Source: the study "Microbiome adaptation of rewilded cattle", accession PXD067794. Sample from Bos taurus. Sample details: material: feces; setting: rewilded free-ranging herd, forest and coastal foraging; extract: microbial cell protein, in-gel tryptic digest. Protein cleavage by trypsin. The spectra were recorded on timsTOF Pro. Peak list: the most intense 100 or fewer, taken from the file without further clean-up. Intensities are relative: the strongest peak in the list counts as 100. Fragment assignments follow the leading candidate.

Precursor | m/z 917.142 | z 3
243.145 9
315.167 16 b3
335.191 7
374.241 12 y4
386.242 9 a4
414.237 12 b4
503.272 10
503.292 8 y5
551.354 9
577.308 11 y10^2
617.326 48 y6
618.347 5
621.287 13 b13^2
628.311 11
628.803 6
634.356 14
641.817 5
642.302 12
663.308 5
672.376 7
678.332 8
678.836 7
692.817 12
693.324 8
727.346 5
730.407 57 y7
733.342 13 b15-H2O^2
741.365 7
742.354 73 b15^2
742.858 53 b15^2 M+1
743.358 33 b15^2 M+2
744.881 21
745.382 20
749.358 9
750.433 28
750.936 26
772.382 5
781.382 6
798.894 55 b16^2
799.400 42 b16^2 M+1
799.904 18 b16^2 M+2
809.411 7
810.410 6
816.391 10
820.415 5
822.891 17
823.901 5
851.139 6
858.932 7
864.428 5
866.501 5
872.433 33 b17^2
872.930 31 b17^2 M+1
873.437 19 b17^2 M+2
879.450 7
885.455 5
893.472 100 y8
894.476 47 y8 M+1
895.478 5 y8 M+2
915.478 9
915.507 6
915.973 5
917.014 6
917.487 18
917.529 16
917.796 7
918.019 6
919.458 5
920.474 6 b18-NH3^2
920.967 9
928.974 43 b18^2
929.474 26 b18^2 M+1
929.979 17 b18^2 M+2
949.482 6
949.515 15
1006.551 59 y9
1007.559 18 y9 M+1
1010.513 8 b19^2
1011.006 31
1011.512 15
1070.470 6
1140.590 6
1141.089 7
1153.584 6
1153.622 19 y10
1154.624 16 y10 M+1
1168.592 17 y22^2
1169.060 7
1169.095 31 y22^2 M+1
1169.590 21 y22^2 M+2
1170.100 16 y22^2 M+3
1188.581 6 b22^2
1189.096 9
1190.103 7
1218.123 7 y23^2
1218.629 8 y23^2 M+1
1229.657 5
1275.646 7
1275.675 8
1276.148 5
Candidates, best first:
1. VTNVGDGTTHSTALELFLYLNEVAGK (prob. 90%)
Calculated monoisotopic mass: 2748.3970 Da
Explained intensity: 64%
Bonds covered: 11 of 25
Protein match: Argininosuccinate synthase (ASS1, P14568)
Position in protein: 235-260
Organism: Bos taurus
Measured neutral mass: 2748.404 Da